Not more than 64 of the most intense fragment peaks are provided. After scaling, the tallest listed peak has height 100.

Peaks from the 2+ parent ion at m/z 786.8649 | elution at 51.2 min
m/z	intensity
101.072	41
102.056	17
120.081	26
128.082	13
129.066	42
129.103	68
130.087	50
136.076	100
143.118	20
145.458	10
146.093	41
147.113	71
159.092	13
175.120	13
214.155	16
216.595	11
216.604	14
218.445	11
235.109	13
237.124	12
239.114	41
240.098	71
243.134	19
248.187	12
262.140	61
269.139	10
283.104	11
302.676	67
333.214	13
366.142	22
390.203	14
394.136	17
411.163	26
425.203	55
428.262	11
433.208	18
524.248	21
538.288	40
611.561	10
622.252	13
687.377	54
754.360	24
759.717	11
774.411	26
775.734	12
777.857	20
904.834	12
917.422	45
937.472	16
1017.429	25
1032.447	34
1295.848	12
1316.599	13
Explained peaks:
147.113 → y1
262.140 → y2
425.203 → y3
538.288 → y4
754.360 → y6
917.422 → y7
1032.447 → y8
1316.599 → y11
129.103 → y1-H2O
130.087 → y1-NH3
239.114 → b2-H2O
240.098 → b2-NH3
411.163 → b4-NH3
524.248 → b5-NH3
1017.429 → b9-H2O
101.072 → a1
777.857 → precursor-H2O++
136.076 → immonium Y
Match: QQGNLDYTDLYDK
How sure: high, 99%
Elemental formula: C68H101N17O26; Error: +3.1 ppm; Matched intensity: 55%; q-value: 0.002; Order not shown by the fragments: G3-L5, T8-D9

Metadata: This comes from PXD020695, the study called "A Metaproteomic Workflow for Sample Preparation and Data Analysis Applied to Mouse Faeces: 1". Sample conditions: organism: mouse gut metagenome; material: faeces. Peptides were produced with trypsin as the protease. Acquired on Q Exactive HF with HCD.